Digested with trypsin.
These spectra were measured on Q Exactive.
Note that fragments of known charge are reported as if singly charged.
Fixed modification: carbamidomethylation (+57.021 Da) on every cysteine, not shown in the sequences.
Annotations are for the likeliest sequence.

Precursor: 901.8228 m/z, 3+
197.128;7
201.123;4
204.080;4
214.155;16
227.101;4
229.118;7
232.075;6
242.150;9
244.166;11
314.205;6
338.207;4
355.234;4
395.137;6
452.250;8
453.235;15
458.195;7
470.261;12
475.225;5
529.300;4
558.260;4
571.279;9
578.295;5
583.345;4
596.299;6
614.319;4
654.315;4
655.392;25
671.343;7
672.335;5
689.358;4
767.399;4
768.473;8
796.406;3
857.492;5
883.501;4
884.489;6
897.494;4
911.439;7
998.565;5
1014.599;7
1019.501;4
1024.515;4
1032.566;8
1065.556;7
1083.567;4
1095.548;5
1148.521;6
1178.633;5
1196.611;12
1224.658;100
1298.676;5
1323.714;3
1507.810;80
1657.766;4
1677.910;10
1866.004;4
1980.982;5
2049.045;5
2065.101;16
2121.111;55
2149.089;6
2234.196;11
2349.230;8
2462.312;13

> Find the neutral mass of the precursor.
First m/z − 1.00728, then × 3: 2702.447 Da.

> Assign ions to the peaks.
655.39: y6; 768.47: y7 +L; 998.57: y9 +TE; 1224.66: y11 +PE; 1323.71: y12 +V; 1507.81: y14 +PS; 1677.91: y16 +GL; 1866.00: y18 +ST; 2121.11: y21 +GPT; 2234.20: y22 +I; 2349.23: y23 +D; 2462.31: y24 +L; 242.15: b2 +QI; 355.23: b3 +L; 470.26: b4 +D; 583.35: b5 +I; 1083.57: b11; 201.12: y2-NH3; 338.21: b3-NH3; 452.25: b4-H2O; 453.24: b4-NH3; 1065.56: b11-H2O; 1178.63: b12-H2O; 214.16: a2; 197.13: internal-VP; 227.10: internal-PE; 229.12: internal-LD

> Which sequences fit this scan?
QILDIGPTSTGLPSVPETELPSRPAK [0.99]

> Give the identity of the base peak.
m/z 1224.658 = y11; the last 11 residues (PETELPSRPAK), charge 1+.